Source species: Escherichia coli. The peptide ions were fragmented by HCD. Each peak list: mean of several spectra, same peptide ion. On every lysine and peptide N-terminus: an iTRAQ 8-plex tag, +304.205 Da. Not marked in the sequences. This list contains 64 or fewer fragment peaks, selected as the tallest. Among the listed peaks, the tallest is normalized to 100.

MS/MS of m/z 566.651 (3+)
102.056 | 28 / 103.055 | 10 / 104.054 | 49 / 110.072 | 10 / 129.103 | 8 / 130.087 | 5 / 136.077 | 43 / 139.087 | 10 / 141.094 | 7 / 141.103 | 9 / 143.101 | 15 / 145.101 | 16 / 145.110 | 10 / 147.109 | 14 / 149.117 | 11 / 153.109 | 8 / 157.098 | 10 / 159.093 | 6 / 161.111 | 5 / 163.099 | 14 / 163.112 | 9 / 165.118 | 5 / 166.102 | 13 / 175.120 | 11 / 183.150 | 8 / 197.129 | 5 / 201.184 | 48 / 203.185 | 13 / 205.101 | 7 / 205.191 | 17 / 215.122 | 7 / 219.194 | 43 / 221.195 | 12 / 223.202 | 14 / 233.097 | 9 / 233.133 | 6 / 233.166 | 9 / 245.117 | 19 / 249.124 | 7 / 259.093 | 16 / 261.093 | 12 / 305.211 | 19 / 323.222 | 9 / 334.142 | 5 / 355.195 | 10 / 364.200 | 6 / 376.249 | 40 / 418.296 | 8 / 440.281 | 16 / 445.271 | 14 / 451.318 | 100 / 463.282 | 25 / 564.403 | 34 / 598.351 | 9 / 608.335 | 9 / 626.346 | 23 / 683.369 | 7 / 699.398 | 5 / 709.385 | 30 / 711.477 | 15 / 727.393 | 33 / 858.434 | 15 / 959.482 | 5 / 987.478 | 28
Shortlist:
1. ASYTMEFLK, 99%
Mods: only the fixed ones
Calculated mass: 1696.9320 Da
Stretches of unproven order: none
Annotated peaks: 102.056 imm E | 104.054 imm M | 136.077 imm Y | 205.101 TM-CO internal | 233.097 TM internal | 261.093 ME internal | 305.211 tag ion | 376.249 b1 | 445.271 b2-H2O | 451.318 y1 | 463.282 b2 | 564.403 y2 | 598.351 a3 | 608.335 b3-H2O | 626.346 b3 | 699.398 a4 | 709.385 b4-H2O | 711.477 y3 | 727.393 b4 | 858.434 b5 | 959.482 a6 | 987.478 b6